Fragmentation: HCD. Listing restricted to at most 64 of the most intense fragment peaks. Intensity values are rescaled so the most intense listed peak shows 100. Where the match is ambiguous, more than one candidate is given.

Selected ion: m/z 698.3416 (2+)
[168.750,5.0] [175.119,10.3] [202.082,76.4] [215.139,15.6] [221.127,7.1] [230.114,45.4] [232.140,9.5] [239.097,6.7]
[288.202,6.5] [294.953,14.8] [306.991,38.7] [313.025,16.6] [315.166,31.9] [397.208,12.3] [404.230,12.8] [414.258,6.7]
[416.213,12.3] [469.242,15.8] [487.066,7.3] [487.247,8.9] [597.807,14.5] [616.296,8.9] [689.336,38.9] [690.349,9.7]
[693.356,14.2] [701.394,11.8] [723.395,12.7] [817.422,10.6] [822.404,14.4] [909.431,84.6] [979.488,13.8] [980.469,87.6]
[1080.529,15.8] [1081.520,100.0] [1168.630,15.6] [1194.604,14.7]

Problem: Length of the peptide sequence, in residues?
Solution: Residue count: 12.

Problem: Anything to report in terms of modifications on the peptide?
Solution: None to report.

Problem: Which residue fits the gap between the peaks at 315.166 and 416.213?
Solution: Subtraction gives 101.047, which matches the residue mass of threonine (T) (101.048).

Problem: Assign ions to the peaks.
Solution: 175.119 [y_1+], 288.202 [y_2+], 693.356 [y_5+], 822.404 [y_6+], 909.431 [y_7+], 980.469 [y_8+], 1081.520 [y_9+], 1194.604 [y_10+], 597.807 [y_10++], 202.082 [b_2+], 315.166 [b_3+], 416.213 [b_4+], 487.247 [b_5+], 469.242 [b_5-H2O+], 689.336 [precursor-H2O++], 215.139 [LT internal]

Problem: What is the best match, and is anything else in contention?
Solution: SNLTASEEEFLR
Estimated confidence: almost certain, 99%